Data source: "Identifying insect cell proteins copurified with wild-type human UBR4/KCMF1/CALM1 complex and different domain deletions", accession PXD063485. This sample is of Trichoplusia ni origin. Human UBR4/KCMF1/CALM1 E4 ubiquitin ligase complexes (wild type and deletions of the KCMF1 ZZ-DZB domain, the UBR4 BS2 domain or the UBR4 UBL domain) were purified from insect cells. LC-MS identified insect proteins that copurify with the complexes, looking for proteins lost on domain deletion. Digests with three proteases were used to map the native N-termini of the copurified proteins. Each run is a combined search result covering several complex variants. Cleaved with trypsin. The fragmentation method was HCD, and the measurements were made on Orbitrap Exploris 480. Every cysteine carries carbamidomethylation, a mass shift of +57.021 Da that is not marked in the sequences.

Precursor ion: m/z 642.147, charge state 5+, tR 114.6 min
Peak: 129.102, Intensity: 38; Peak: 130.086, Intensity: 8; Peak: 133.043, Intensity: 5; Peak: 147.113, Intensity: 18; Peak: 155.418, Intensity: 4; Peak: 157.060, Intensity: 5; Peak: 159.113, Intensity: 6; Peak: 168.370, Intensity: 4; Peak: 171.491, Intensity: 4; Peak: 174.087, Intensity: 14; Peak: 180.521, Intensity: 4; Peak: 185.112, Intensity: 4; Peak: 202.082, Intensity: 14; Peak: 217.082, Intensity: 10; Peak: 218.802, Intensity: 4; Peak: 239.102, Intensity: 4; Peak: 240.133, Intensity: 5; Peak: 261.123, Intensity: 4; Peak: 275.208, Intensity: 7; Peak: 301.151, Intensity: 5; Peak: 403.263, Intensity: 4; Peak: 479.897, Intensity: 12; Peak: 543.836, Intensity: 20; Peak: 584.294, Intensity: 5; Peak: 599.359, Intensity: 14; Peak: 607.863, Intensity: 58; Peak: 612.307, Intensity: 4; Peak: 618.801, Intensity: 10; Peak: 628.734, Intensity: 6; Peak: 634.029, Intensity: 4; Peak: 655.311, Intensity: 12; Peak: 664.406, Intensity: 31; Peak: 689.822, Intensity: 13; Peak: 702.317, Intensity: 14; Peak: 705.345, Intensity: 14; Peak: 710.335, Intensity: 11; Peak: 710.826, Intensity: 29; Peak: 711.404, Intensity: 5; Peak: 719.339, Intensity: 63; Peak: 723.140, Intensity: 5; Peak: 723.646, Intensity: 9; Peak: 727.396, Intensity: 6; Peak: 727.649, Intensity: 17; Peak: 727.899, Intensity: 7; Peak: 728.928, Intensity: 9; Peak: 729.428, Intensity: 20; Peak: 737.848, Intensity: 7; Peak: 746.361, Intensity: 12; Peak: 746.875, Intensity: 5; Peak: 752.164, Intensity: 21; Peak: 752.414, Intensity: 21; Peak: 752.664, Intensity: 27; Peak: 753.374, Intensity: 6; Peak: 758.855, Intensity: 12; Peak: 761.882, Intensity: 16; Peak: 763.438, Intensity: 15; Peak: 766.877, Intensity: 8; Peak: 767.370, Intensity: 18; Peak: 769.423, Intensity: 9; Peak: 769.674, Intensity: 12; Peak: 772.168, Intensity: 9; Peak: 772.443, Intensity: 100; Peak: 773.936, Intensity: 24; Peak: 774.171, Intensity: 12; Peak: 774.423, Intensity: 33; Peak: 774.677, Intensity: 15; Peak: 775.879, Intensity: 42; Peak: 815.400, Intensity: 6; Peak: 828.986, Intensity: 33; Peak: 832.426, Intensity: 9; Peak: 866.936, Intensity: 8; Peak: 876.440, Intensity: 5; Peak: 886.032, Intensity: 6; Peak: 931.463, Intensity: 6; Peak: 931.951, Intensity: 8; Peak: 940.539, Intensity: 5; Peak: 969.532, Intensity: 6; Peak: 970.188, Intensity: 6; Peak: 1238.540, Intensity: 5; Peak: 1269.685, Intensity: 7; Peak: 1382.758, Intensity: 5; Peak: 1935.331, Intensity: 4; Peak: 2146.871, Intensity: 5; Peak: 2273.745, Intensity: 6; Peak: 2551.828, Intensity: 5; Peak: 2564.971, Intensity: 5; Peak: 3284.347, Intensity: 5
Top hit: NSVDEIQRHTEQLLSEIQTLRELAQKK (0.99)
From protein: Uncharacterized protein LOC113501910 isoform X1 (LOC113501910, A0A7E5WED3)
Taxon: Trichoplusia ni
Measured neutral mass: 3205.699 Da
Order not fixed by the main ion series: N1-S2, D4-E11, T19-A24
Peak labels: 147.113 is y1 | 275.208 is y2 | 403.263 is y3 | 543.836 is y9²⁺ | 607.863 is y10²⁺ | 664.406 is y11²⁺ | 728.928 is y12²⁺ | 772.443 is y13²⁺ | 828.986 is y14²⁺ | 969.532 is y24³⁺ | 202.082 is b2 | 301.151 is b3 | 655.311 is b11²⁺ | 719.339 is b12²⁺ | 479.897 is b12³⁺ | 775.879 is b13²⁺ | 832.426 is b14²⁺ | 584.294 is b15³⁺ | 129.102 is y1-H2O | 130.086 is y1-NH3 | 763.438 is y13-H2O²⁺ | 710.335 is b12-H2O²⁺ | 710.826 is b12-NH3²⁺ | 766.877 is b13-H2O²⁺ | 767.370 is b13-NH3²⁺ | 866.936 is b15-H2O²⁺ | 931.463 is b16-H2O²⁺ | 931.951 is b16-NH3²⁺ | 174.087 is a2 | 217.082 is SE internal